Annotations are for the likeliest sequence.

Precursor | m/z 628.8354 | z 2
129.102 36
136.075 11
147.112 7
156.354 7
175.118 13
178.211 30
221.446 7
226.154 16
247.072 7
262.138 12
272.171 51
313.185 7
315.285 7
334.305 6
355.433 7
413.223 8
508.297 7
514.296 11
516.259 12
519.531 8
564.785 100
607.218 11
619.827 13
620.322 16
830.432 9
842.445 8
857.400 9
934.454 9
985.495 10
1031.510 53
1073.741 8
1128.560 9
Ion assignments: 175.118 is y1 | 272.171 is y2 | 514.296 is y4 | 934.454 is y8 | 1031.510 is y9 | 516.259 is y9++ | 1128.560 is y10 | 564.785 is y10++ | 226.154 is b2 | 985.495 is b9 | 619.827 is precursor-H2O++ | 620.322 is precursor-NH3++
Possible sequences:
- KPPAFSDLEPR - 99%
Chemical formula: C57H89N15O17
Precursor error: +0.1 ppm
Intensity explained: 60%
Cleavages seen: 6 of 10
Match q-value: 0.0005
Residues whose order the peaks leave open: A4-D7, L8-E9

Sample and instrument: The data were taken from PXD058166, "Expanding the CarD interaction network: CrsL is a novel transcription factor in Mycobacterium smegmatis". Derived from Mycolicibacterium smegmatis. The peptides result from digestion with trypsin. Fragmentation by HCD; spectra measured on Orbitrap Fusion Lumos.